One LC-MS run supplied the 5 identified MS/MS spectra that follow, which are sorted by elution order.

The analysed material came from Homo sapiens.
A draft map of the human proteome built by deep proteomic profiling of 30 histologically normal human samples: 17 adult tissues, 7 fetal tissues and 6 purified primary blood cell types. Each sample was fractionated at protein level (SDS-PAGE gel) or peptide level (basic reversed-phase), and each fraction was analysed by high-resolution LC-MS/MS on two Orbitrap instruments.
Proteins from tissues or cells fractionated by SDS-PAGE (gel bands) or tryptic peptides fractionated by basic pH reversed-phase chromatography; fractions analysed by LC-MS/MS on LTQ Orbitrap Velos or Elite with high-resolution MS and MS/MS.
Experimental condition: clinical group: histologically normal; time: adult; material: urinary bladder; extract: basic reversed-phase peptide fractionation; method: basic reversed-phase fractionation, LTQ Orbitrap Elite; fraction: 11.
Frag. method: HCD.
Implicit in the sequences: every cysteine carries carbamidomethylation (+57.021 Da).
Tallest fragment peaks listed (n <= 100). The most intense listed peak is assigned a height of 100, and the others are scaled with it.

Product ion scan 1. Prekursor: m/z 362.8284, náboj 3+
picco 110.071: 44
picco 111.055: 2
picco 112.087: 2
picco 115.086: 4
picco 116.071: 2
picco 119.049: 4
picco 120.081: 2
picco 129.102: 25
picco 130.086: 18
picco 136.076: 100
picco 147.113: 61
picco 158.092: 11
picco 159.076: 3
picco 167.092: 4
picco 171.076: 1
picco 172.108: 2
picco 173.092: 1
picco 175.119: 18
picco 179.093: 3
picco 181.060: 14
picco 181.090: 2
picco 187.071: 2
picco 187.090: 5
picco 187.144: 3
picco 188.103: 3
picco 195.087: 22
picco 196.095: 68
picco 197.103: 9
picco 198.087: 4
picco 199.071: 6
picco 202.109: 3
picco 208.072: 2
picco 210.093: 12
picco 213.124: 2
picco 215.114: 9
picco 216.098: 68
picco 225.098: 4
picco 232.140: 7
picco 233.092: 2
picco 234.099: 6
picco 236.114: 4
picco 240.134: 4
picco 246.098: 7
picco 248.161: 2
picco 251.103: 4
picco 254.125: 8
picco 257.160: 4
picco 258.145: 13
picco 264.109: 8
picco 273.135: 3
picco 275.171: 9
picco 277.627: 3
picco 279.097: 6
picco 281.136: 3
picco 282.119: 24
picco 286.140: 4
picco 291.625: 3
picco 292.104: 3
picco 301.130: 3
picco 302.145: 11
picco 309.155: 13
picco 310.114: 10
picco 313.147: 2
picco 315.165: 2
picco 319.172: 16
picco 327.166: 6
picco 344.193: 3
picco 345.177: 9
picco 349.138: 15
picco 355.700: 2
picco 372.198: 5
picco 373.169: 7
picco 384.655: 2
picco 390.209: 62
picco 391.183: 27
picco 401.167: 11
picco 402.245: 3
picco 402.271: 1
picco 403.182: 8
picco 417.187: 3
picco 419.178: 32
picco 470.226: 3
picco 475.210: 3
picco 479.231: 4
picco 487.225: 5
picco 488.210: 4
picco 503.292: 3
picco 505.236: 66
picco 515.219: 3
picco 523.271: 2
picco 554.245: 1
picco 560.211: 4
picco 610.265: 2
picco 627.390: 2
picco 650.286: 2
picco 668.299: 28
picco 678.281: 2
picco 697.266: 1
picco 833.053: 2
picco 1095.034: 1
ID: HGSHYDASGR
Estimated confidence: 99%
Mods: none | Formula: C44H63N17O16 | Precursor mass error: -0.5 ppm | Bond coverage: 9 of 9 | Residues whose order the peaks leave open: none
Labelled peaks: 175.12 is y1+, 232.14 is y2+, 319.17 is y3+, 390.21 is y4+, 505.24 is y5+, 668.30 is y6+, 403.18 is y7++, 475.21 is y9++, 195.09 is b2+, 282.12 is b3+, 419.18 is b4+, 210.09 is b4++, 291.63 is b5++, 697.27 is b6+, 349.14 is b6++, 384.66 is b7++, 158.09 is y1-NH3+, 215.11 is y2-NH3+, 302.15 is y3-NH3+, 372.20 is y4-H2O+, 487.23 is y5-H2O+, 488.21 is y5-NH3+, 650.29 is y6-H2O+, 264.11 is b3-H2O+, 401.17 is b4-H2O+, 167.09 is a2+, 254.13 is a3+, 391.18 is a4+, 159.08 is internal-AS, 187.07 is internal-DA, 197.10 is internal-SH-CO, 198.09 is internal-ASG-H2O, 216.10 is internal-ASG, 225.10 is internal-SH, 251.10 is internal-YD-CO, 273.14 is internal-HY-CO, 279.10 is internal-YD, 301.13 is internal-HY, 110.07 is immonium H, 112.09 is immonium R-NH3, 136.08 is immonium Y

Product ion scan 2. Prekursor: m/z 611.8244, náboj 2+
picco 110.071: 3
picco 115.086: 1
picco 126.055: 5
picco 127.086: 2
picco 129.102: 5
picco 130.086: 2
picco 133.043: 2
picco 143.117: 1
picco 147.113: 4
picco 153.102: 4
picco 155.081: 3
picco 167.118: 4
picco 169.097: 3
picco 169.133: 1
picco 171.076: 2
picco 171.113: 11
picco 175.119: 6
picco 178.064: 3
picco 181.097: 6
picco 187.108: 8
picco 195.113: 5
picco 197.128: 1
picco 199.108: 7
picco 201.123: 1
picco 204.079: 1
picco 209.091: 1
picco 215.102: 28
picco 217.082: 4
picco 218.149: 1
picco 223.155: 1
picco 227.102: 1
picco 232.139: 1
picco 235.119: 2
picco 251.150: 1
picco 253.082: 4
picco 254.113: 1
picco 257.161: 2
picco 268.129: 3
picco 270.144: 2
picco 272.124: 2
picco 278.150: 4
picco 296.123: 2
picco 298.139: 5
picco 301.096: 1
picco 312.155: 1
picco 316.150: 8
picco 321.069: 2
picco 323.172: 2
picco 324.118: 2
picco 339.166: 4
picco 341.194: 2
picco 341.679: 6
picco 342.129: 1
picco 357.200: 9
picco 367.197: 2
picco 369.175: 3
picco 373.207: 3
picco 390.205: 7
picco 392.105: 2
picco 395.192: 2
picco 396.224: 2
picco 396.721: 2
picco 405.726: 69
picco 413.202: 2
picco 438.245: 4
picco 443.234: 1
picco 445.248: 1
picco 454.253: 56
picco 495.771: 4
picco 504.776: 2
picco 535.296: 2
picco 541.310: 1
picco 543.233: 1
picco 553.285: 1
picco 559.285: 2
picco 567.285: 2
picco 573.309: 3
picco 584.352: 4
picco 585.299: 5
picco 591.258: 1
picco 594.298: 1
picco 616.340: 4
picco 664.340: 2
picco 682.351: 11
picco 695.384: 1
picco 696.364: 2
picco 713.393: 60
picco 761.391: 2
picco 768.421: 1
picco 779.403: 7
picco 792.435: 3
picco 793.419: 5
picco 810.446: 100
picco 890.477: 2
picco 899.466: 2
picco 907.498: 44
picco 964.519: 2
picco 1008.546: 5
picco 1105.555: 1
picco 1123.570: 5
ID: VDTPPPSRPEK
Estimated confidence: 99%
Mods: none | Formula: C53H87N15O18 | Precursor mass error: -0.9 ppm | Bond coverage: 8 of 10 | Species: Homo sapiens | Residues whose order the peaks leave open: S7-R8, P9-E10
Labelled peaks: 147.11 is y1+, 373.21 is y3+, 616.34 is y5+, 713.39 is y6+, 357.20 is y6++, 810.45 is y7+, 405.73 is y7++, 907.50 is y8+, 454.25 is y8++, 1008.55 is y9+, 504.78 is y9++, 1123.57 is y10+, 215.10 is b2+, 316.15 is b3+, 413.20 is b4+, 129.10 is y1-H2O+, 130.09 is y1-NH3+, 695.38 is y6-H2O+, 696.36 is y6-NH3+, 792.44 is y7-H2O+, 793.42 is y7-NH3+, 396.72 is y7-H2O++, 890.48 is y8-NH3+, 445.25 is y8-H2O++, 495.77 is y9-H2O++, 1105.56 is y10-H2O+, 553.29 is y10-H2O++, 298.14 is b3-H2O+, 395.19 is b4-H2O+, 187.11 is a2+, 167.12 is internal-PP-CO, 171.11 is internal-TP-CO, 181.10 is internal-TP-H2O, 195.11 is internal-PP, 199.11 is internal-TP, 209.09 is internal-PE-H2O, 217.08 is internal-DT, 227.10 is internal-PE, 341.19 is internal-PSR, 438.25 is internal-PPSR, 535.30 is internal-PPPSR, 567.29 is internal-PSRPE, 664.34 is internal-PPSRPE

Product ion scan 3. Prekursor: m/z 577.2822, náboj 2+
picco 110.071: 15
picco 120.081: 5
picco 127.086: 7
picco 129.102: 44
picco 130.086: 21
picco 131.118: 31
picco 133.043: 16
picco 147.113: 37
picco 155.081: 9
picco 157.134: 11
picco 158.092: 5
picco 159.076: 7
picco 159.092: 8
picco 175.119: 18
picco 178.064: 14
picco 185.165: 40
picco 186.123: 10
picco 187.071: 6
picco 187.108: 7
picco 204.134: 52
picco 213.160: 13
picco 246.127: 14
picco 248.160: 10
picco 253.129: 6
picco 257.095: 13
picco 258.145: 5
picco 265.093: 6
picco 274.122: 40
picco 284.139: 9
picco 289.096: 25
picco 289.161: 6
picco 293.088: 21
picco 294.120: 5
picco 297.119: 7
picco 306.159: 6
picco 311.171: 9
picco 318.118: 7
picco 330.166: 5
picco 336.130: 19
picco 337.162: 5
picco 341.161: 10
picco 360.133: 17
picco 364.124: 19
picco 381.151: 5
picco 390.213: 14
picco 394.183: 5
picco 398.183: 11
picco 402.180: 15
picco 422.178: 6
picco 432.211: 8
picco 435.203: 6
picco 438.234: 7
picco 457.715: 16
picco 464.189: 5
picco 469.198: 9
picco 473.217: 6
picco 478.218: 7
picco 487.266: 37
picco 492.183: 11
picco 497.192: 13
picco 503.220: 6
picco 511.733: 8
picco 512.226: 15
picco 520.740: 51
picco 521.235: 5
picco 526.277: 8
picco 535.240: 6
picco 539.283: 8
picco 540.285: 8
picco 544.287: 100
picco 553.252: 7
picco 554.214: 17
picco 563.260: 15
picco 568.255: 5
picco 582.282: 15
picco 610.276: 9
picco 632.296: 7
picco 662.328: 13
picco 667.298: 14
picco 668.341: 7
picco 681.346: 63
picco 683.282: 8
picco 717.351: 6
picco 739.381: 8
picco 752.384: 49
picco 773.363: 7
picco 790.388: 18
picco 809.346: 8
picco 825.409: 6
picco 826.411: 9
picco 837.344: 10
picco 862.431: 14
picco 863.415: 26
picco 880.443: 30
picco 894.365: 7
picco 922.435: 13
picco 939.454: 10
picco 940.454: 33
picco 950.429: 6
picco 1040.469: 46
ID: ICQAHGPWGK
Estimated confidence: 99%
Mods: only the fixed ones | Formula: C51H76N16O13S | Precursor mass error: -0.0 ppm | Bond coverage: 9 of 9 | Species: Homo sapiens | Residues whose order the peaks leave open: none
Labelled peaks: 147.11 is y1+, 204.13 is y2+, 390.21 is y3+, 487.27 is y4+, 544.29 is y5+, 681.35 is y6+, 752.38 is y7+, 880.44 is y8+, 1040.47 is y9+, 520.74 is y9++, 274.12 is b2+, 402.18 is b3+, 473.22 is b4+, 610.28 is b5+, 667.30 is b6+, 950.43 is b8+, 129.10 is y1-H2O+, 130.09 is y1-NH3+, 186.12 is y2-H2O+, 187.11 is y2-NH3+, 863.42 is y8-NH3+, 432.21 is y8-NH3++, 512.23 is y9-NH3++, 246.13 is a2+, 582.28 is a5+, 922.44 is a8+, 127.09 is internal-GP-CO, 155.08 is internal-GP, 284.14 is internal-PW, 289.10 is internal-CQ, 337.16 is internal-QAH, 341.16 is internal-GPW, 360.13 is internal-CQA, 394.18 is internal-QAHG, 398.18 is internal-GPWG, 478.22 is internal-HGPW, 497.19 is internal-CQAH, 110.07 is immonium H, 133.04 is immonium C(cam), 159.09 is immonium W

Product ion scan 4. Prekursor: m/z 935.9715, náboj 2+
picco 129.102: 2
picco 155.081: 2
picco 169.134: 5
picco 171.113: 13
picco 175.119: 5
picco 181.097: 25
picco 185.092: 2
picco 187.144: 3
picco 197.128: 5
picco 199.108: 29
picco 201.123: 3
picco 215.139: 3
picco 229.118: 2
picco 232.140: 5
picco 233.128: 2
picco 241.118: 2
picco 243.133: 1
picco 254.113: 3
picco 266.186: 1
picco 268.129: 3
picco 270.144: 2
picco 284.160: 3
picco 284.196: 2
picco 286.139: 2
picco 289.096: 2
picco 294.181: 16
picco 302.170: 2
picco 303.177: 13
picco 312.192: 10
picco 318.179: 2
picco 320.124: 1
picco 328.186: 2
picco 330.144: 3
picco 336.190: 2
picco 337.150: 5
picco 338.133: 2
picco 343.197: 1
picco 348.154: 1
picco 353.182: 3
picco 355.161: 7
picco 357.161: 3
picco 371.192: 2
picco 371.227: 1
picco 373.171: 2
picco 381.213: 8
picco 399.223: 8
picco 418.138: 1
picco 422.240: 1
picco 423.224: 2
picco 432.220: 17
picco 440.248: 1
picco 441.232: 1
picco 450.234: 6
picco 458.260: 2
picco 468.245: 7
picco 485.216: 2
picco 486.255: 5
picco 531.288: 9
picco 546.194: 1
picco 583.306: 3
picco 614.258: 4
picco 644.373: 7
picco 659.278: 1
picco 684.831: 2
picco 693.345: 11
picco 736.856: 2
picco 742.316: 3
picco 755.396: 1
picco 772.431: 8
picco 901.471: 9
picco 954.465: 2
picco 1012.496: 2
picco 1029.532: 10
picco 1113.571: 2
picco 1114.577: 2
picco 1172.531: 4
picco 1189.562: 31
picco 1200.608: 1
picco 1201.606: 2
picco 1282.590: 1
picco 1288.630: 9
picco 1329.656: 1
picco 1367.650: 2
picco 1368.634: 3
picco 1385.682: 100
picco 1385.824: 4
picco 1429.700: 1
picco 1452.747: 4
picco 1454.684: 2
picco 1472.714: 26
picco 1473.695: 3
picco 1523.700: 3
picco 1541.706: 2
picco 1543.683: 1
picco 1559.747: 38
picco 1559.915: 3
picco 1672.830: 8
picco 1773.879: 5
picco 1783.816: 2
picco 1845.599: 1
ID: PTISSPVCQEQLVEAGR
Estimated confidence: 99%
Mods: only the fixed ones | Formula: C78H131N23O28S | Precursor mass error: +1.6 ppm | Bond coverage: 16 of 16 | Species: Homo sapiens | Residues whose order the peaks leave open: none
Labelled peaks: 175.12 is y1+, 232.14 is y2+, 303.18 is y3+, 432.22 is y4+, 531.29 is y5+, 644.37 is y6+, 772.43 is y7+, 901.47 is y8+, 1029.53 is y9+, 1189.56 is y10+, 1288.63 is y11+, 1385.68 is y12+, 693.35 is y12++, 1472.71 is y13+, 736.86 is y13++, 1559.75 is y14+, 1672.83 is y15+, 1773.88 is y16+, 199.11 is b2+, 312.19 is b3+, 399.22 is b4+, 486.26 is b5+, 583.31 is b6+, 1012.50 is y9-NH3+, 1172.53 is y10-NH3+, 684.83 is y12-NH3++, 181.10 is b2-H2O+, 294.18 is b3-H2O+, 381.21 is b4-H2O+, 468.25 is b5-H2O+, 171.11 is a2+, 284.20 is a3+, 371.23 is a4+, 458.26 is a5+, 169.13 is internal-PV-CO, 185.09 is internal-SP, 187.14 is internal-TI-CO, 197.13 is internal-PV, 201.12 is internal-IS, 215.14 is internal-TI, 229.12 is internal-VE, 284.16 is internal-SPV, 289.10 is internal-CQ, 302.17 is internal-TIS, 353.18 is internal-EQL-H2O, 357.16 is internal-PVC, 371.19 is internal-EQL, 418.14 is internal-CQE, 485.22 is internal-PVCQ, 546.19 is internal-CQEQ, 614.26 is internal-PVCQE, 742.32 is internal-PVCQEQ

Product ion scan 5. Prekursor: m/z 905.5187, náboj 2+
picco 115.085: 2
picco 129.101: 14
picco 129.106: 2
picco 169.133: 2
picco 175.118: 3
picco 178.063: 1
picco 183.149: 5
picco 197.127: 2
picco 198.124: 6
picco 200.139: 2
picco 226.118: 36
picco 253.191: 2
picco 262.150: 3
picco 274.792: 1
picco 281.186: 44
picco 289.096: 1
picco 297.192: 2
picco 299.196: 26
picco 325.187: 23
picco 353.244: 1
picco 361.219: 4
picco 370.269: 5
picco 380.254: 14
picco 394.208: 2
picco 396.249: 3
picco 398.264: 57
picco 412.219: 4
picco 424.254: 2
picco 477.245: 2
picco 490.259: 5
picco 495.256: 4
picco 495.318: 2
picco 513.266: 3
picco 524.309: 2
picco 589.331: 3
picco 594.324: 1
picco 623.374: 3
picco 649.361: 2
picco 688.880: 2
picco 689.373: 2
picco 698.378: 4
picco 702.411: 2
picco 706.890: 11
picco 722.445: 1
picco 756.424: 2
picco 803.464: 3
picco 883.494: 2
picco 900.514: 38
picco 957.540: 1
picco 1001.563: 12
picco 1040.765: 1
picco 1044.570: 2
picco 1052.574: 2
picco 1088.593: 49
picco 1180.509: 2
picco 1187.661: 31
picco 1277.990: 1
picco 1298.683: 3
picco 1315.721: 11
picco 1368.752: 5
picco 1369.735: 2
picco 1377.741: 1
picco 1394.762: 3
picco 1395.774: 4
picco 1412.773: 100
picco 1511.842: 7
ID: (ac)-KKVPQVSTPTLVEVSR
Estimated confidence: 90%
Mods: acetylation on the N-terminus | Formula: C80H140N22O25 | Precursor mass error: -7.3 ppm | Bond coverage: 14 of 15 | Species: Homo sapiens | Residues whose order the peaks leave open: K1-K2
Labelled peaks: 175.12 is y1+, 262.15 is y2+, 361.22 is y3+, 490.26 is y4+, 589.33 is y5+, 702.41 is y6+, 803.46 is y7+, 900.51 is y8+, 1001.56 is y9+, 1088.59 is y10+, 1187.66 is y11+, 1315.72 is y12+, 1412.77 is y13+, 706.89 is y13++, 1511.84 is y14+, 756.42 is y14++, 883.49 is y8-NH3+, 1298.68 is y12-NH3+, 649.36 is y12-H2O++, 1394.76 is y13-H2O+, 698.38 is y13-NH3++, 169.13 is internal-VP-CO, 197.13 is internal-VP, 198.12 is internal-PQ-CO, 226.12 is internal-PQ, 325.19 is internal-VPQ, 412.22 is internal-PQVS, 424.25 is internal-VPQV, 513.27 is internal-PQVST, 1395.77 is y13-H2O+ 13C